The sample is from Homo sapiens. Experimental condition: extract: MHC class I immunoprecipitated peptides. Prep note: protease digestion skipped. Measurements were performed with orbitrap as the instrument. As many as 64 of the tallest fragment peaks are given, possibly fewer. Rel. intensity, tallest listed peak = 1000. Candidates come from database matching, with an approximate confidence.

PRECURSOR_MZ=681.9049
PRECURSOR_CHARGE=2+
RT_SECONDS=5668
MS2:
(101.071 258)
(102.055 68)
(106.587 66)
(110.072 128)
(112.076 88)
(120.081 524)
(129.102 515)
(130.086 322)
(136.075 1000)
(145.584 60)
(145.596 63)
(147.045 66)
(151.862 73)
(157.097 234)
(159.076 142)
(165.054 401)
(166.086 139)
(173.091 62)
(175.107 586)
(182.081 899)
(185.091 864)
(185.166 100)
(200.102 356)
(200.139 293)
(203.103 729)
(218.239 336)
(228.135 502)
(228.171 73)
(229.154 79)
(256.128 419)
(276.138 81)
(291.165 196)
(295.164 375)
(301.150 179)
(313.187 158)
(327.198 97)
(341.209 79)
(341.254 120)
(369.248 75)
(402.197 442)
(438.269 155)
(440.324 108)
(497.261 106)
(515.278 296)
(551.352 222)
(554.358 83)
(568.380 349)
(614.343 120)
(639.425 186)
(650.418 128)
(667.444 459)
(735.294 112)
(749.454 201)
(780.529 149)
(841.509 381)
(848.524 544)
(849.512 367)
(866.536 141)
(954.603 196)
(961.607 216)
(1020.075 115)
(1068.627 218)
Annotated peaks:
Q immonium: 101.071
Y immonium: 136.075
int. TA: 173.091
a2: 175.107
y1: 182.081
b2-H2O: 185.091
int. AQ: 200.102
int. LN-CO: 200.139
b2: 203.103
int. LN: 228.135
int. VK: 228.171
b3-H2O: 256.128
y2: 295.164
int. TAQ: 301.150
int. AQI: 313.187
int. IVK: 341.254
b4: 402.197
int. IVKV: 440.324
b5: 515.278
b6: 614.343
y6: 749.454
b8: 841.509
y7: 848.524
b9: 954.603
y8: 961.607
b10: 1068.627
Likeliest peptide: TTAQIVKVLNLY (almost certain)
Calculated mass: 1361.7919 Da; Mass error: +2.5 ppm; Bonds covered: 8 of 11; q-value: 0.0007; Taxon: Homo sapiens; Precursor neutral mass: 1361.795 Da